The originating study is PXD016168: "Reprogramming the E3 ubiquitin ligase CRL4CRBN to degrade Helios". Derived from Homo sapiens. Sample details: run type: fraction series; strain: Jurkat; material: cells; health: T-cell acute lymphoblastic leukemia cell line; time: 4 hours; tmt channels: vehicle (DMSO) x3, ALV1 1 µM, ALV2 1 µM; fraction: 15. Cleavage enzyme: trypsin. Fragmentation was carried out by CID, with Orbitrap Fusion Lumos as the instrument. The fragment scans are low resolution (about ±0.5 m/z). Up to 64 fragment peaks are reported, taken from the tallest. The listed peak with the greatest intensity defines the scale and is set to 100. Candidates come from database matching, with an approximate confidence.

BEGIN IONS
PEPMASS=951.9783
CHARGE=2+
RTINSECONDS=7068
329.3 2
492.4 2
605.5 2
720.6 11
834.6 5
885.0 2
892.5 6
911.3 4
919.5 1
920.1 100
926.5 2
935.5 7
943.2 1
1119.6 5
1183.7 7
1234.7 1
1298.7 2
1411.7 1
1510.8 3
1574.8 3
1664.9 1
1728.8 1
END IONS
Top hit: [TMT6plex]-VYLDNLPSASM[Oxidation]YER - probable
Theoretical neutral mass: 1901.9396 Da
Error: +1.3 ppm
Matched intensity: 21%
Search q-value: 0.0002
Protein: Peptidylprolyl isomerase domain and WD repeat-containing protein 1 (PPWD1, Q96BP3)
Neutral mass: 1901.942 Da
Residues whose order the peaks leave open: L6-E13
Assignments:
m/z 720.6: b4
m/z 1183.7: y10
m/z 834.6: b5
m/z 1574.8: y13
m/z 1298.7: y11
m/z 492.4: b2
m/z 605.5: b3
m/z 329.3: b1
m/z 1728.8: b13
m/z 1411.7: y12